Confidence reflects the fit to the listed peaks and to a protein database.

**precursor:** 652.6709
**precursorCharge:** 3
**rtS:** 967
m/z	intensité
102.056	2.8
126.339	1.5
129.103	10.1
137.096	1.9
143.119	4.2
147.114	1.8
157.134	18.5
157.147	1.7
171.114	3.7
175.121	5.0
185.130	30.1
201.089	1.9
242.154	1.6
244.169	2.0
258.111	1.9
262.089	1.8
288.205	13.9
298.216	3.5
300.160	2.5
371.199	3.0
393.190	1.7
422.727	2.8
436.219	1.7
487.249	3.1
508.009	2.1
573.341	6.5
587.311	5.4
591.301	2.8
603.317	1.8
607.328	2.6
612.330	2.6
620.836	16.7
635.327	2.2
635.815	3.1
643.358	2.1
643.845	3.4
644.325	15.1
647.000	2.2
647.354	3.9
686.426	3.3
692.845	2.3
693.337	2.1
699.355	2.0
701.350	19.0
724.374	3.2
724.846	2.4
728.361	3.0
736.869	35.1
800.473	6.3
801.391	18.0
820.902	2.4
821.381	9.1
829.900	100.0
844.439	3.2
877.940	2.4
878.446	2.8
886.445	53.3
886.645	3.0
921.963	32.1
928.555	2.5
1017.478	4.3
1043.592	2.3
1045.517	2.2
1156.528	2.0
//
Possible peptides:
- IALGEANNTVEGAAANRER (very high)
Modified residues: none
Calculated mass: 1954.9821 Da
Precursor mass error: +4.5 ppm
Cleavages seen: 11 of 18
Protein match: N-acetylmuramic acid 6-phosphate etherase (murQ, A0A8S0W459)
Protein positions: 294-312
Species: Acididesulfobacillus acetoxydans
Marked peaks: 102.06 (imm(E)), 143.12 (internal-LG-CO), 157.13 (a2), 171.11 (internal-LG), 175.12 (y1), 185.13 (b2), 201.09 (internal-EA), 242.15 (internal-ALG), 258.11 (internal-GEA), 298.22 (b3), 300.16 (internal-LGE), 422.73 (y8++), 487.25 (y9++), 587.31 (y11++), 591.30 (y17+++), 635.33 (y12-H2O++), 635.82 (y12-NH3++), 644.33 (y12++), 647.00 (precursor-NH3+++), 692.85 (y13-NH3++), 699.36 (y6-NH3), 701.35 (y13++), 728.36 (y14-NH3++), 736.87 (y14++), 801.39 (y15++), 820.90 (y16-H2O++), 821.38 (y16-NH3++), 829.90 (y16++), 844.44 (y8), 877.94 (y17-NH3++), 878.45 (y17-NH3++ M+1), 886.45 (y17++), 921.96 (y18++)

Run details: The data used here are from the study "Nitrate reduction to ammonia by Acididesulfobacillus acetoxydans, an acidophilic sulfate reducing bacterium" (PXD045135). The material is from Acididesulfobacillus acetoxydans. Sample details: strain: DSM 29876; material: cells; medium: anoxic basal medium with glycerol and yeast extract; time: mid-exponential phase; treatment: sulfate as electron acceptor (20 mM sulfate). The sample was digested using trypsin. Spectra from Orbitrap Exploris 480, fragmentation method HCD.